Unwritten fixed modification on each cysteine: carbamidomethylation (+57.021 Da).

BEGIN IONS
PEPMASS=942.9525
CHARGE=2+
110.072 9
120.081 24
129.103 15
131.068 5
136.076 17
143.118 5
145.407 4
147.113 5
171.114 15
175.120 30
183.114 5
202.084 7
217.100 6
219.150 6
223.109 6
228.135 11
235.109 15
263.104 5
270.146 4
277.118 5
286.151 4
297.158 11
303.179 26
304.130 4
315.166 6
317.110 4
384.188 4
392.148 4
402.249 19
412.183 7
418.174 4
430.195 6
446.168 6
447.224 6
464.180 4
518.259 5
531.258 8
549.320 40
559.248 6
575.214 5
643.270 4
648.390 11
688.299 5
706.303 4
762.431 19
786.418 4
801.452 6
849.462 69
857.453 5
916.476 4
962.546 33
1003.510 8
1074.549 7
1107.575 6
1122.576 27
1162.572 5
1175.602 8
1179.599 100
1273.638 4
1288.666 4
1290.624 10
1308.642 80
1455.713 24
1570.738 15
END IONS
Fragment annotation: 175.120 (y1), 303.179 (y2), 402.249 (y3), 549.320 (y4), 648.390 (y5), 762.431 (y6), 849.462 (y7), 962.546 (y8), 1122.576 (y9), 1179.599 (y10), 1308.642 (y11), 1455.713 (y12), 1570.738 (y13), 171.114 (b2), 228.135 (b3), 315.166 (b4), 430.195 (b5), 706.303 (b7), 286.151 (y2-NH3), 1162.572 (y10-NH3), 1290.624 (y11-H2O), 297.158 (b4-H2O), 412.183 (b5-H2O), 559.248 (b6-H2O), 688.299 (b7-H2O), 143.118 (a2), 202.084 (SN internal), 235.109 (N(deam)F-CO internal), 263.104 (N(deam)F internal), 277.118 (FE internal), 317.110 (GGSN(deam) internal), 392.148 (N(deam)FE internal), 418.174 (GCIS internal), 120.081 (imm F)
Proposed sequence: LGGSN(deam)FEGCISNVFVQR
Certainty: 0.99
Formula: C81H125N23O27S | Monoisotopic mass: 1883.8836 Da | Explained intensity: 78% | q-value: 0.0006 | Source protein: Laminin subunit alpha-3 (LAMA3, Q16787) | Location: 2887-2903 | Order not shown by the fragments: L1-G2

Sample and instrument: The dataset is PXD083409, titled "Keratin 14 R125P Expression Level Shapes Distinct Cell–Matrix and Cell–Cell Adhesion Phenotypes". The material is from Homo sapiens. Sample conditions: material: integrin adhesion complexes from keratinocytes; time: 72 h culture; extract: DTBP-crosslinked integrin adhesion complex isolation, in-gel trypsin digestion. The protease here was trypsin. Acquisition was done on Q Exactive HF.